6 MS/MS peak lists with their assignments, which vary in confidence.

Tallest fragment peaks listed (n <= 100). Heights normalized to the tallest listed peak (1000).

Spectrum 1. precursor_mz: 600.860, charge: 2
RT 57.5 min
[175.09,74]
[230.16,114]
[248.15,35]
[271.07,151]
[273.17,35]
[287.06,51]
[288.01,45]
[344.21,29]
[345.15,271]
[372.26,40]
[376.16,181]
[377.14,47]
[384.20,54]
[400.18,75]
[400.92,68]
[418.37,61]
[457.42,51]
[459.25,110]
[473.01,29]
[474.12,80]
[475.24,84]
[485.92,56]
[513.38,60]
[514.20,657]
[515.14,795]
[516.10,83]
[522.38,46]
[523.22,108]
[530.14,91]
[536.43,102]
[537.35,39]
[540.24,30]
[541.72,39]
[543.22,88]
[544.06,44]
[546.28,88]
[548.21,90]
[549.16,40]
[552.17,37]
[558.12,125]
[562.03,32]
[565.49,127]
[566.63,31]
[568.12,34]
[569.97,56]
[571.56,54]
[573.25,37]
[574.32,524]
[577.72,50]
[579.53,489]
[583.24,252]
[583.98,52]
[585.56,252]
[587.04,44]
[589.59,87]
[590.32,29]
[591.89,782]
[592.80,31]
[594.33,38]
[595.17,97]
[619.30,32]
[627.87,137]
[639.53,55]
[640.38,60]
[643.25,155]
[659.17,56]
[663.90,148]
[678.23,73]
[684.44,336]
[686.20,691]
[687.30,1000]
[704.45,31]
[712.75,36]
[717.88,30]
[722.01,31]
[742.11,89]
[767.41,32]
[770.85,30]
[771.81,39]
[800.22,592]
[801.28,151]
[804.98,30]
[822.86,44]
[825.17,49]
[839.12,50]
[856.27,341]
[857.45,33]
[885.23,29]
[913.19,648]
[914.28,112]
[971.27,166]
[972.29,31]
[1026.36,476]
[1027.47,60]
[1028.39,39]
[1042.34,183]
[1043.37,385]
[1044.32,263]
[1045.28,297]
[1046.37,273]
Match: [TMT6plex]-DNVELILR
Assignment confidence: high, 90%
Could also be: none
Explained peaks:
y(1)	175.09
y(4)	514.20
y(5)	643.25
y(6)	742.11
y(7)	856.27
b(1)	345.15
b(2)	459.25
b(3)	558.12
b(4)	687.30
b(5)	800.22
b(6)	913.19
b(7)	1026.36
y(2)-NH3	271.07
b(3)-H2O	540.24
a(3)	530.14
precursor-H2O++	591.89
b(5) isotope	801.28
y(7) isotope	857.45
b(6) isotope	914.28
b(7) isotope	1027.47

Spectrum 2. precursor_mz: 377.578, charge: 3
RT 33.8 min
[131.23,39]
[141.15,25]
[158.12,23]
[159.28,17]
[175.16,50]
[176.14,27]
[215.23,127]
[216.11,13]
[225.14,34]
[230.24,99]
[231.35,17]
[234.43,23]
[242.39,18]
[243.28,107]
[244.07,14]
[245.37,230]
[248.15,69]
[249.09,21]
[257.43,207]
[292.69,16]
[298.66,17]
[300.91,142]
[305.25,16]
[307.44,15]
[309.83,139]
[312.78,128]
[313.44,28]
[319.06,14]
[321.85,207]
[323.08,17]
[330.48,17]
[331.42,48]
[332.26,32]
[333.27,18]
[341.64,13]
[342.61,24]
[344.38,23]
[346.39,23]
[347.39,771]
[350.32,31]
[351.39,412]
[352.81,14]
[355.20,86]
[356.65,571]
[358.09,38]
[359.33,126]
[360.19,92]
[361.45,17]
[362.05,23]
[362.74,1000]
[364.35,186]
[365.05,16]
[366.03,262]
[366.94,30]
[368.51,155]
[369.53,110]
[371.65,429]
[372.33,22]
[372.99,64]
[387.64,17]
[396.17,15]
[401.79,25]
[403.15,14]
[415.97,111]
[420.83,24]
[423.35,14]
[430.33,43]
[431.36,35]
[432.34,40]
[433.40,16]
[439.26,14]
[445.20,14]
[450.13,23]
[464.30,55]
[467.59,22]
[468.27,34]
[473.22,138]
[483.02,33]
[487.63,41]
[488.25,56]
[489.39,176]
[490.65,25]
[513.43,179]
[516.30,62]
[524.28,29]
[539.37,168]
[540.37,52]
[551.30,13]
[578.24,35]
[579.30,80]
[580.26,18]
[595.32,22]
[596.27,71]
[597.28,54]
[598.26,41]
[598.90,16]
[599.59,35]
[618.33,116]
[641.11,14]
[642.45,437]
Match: unidentified

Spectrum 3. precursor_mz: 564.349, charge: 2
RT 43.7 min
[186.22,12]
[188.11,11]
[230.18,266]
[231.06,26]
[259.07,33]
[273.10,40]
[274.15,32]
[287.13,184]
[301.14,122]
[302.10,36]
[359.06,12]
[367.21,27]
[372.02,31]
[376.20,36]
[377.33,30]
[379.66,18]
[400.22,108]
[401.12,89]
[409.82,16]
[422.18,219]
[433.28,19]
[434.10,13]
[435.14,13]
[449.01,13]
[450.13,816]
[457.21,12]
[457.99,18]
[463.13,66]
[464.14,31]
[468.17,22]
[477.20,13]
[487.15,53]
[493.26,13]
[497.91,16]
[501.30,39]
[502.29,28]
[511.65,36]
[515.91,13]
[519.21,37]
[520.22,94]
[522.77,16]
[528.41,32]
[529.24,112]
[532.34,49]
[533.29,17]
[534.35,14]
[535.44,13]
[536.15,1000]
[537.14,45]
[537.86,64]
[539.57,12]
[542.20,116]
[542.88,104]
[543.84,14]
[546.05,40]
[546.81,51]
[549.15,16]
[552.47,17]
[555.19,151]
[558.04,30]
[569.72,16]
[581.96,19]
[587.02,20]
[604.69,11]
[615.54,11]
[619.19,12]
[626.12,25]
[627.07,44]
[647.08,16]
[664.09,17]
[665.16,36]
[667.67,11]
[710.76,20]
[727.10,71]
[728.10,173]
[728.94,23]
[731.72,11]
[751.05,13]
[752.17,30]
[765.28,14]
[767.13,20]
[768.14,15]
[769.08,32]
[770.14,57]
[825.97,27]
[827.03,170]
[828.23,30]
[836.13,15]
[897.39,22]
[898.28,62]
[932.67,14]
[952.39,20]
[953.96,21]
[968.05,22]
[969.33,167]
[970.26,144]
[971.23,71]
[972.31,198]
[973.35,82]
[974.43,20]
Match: unassigned

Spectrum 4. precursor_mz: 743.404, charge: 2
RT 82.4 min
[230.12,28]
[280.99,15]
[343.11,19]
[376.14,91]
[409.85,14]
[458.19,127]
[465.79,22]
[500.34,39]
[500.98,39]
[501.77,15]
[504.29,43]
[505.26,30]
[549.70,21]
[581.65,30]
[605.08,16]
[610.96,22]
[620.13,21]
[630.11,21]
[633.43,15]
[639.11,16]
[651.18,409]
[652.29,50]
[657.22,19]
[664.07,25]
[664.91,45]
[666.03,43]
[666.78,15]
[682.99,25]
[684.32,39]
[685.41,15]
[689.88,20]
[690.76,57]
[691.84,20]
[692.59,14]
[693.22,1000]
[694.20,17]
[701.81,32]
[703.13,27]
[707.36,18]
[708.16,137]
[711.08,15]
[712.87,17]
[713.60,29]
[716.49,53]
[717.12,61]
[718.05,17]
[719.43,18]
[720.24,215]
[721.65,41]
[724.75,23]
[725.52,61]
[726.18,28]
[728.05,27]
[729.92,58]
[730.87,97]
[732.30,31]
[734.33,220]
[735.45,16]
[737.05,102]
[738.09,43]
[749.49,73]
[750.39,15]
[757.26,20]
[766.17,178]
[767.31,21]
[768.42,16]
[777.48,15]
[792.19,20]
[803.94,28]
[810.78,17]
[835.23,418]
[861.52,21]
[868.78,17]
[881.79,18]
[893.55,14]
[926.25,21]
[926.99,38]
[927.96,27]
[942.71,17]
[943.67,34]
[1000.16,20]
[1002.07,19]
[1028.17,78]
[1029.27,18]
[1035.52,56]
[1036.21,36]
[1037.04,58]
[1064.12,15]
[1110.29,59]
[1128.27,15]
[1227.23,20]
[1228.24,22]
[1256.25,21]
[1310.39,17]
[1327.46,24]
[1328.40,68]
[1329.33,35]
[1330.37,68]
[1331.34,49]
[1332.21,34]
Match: not identified

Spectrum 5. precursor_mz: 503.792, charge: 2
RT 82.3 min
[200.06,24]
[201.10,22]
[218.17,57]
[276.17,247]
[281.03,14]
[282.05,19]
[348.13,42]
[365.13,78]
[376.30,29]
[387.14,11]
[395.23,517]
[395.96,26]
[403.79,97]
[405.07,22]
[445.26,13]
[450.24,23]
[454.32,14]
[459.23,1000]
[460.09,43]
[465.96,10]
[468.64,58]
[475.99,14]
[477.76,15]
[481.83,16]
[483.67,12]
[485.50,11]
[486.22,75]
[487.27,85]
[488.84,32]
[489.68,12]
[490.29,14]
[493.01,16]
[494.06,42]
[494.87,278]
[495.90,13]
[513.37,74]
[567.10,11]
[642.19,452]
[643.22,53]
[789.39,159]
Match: unassigned

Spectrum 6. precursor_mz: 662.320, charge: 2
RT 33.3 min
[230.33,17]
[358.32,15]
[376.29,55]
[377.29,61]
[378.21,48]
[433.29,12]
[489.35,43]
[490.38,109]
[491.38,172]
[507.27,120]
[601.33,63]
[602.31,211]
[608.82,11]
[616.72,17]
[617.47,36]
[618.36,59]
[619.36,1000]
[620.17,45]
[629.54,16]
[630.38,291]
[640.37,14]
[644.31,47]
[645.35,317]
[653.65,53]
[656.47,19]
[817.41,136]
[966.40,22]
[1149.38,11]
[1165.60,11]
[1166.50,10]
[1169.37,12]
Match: [TMT6plex]-QAC[Carbamidomethyl]LDTC[Carbamidomethyl]AR
Assignment confidence: moderate, 65%
Could also be: none
Explained peaks:
y(4)	507.27
y(8)	966.40
b(5)	817.41
y(4)-H2O	489.35
y(4)-NH3	490.38

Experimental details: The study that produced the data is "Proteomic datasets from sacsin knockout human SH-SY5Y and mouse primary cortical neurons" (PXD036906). This one is from Mus musculus. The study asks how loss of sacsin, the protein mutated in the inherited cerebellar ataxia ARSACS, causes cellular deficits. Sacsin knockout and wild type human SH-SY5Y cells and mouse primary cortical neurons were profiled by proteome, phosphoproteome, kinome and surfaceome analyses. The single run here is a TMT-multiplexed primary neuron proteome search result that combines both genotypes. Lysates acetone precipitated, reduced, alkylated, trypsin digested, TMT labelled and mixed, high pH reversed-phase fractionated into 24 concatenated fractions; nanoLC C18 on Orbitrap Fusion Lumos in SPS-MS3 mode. Cleavage enzyme: trypsin. How were the ions fragmented? By CID. Fragment masses are of low resolution, good to about 0.5 m/z.